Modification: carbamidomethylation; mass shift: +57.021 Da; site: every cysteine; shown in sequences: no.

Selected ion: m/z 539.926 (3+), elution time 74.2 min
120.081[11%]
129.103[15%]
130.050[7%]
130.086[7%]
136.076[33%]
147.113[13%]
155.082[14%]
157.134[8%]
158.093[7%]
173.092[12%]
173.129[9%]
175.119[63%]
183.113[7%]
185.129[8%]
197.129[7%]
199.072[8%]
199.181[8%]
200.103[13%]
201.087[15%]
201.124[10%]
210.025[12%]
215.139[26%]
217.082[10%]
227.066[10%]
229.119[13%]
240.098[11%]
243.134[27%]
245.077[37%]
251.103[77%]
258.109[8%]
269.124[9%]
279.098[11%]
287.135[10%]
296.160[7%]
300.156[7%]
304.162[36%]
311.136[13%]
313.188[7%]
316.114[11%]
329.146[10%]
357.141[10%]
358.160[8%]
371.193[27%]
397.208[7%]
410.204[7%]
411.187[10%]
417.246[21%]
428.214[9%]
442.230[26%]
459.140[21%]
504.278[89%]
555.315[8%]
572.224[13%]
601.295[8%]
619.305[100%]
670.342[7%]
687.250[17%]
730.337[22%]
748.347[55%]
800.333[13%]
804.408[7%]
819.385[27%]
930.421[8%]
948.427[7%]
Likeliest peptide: LEQALDEAEDSLER
Estimated confidence: confident, 99%
Formula: C66H108N18O29
Explained intensity: 70%
Bond coverage: 12 of 13
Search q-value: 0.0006
Order not fixed by the main ion series: L1-E2
Ion assignments:
120.081[11%] = ?
129.103[15%] = ?
130.050[7%] = ?
130.086[7%] = ?
136.076[33%] = ?
147.113[13%] = ?
155.082[14%] = ?
157.134[8%] = int AL-CO
158.093[7%] = y1-NH3
173.092[12%] = int EA-CO
173.129[9%] = int SL-CO
175.119[63%] = y1
183.113[7%] = int SL-H2O
185.129[8%] = int AL
197.129[7%] = ?
199.072[8%] = ?
199.181[8%] = ?
200.103[13%] = int QA
201.087[15%] = int EA
201.124[10%] = int SL
210.025[12%] = ?
215.139[26%] = a2
217.082[10%] = int DE-CO
227.066[10%] = int DE-H2O
229.119[13%] = int LD
240.098[11%] = int EQ-H2O
243.134[27%] = b2
245.077[37%] = int DE
251.103[77%] = ?
258.109[8%] = int EQ
269.124[9%] = ?
279.098[11%] = ?
287.135[10%] = y2-NH3
296.160[7%] = ?
300.156[7%] = int ALD
304.162[36%] = y2
311.136[13%] = int EQA-H2O
313.188[7%] = int QAL
316.114[11%] = int DEA
329.146[10%] = int EQA
357.141[10%] = ?
358.160[8%] = int LDE
371.193[27%] = b3
397.208[7%] = ?
410.204[7%] = ?
411.187[10%] = ?
417.246[21%] = y3
428.214[9%] = int QALD
442.230[26%] = b4
459.140[21%] = ?
504.278[89%] = y4
555.315[8%] = b5
572.224[13%] = ?
601.295[8%] = y5-H2O
619.305[100%] = y5
670.342[7%] = b6
687.250[17%] = ?
730.337[22%] = y6-H2O
748.347[55%] = y6
800.333[13%] = ?
804.408[7%] = ?
819.385[27%] = y7
930.421[8%] = y8-H2O
948.427[7%] = y8

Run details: Experimental condition: organism: Pleuromamma xiphias; material: whole body (single copepod); setting: open ocean, subtropical Atlantic, plankton tow. Digest: trypsin. Fragmentation was carried out by HCD, with Q Exactive as the instrument.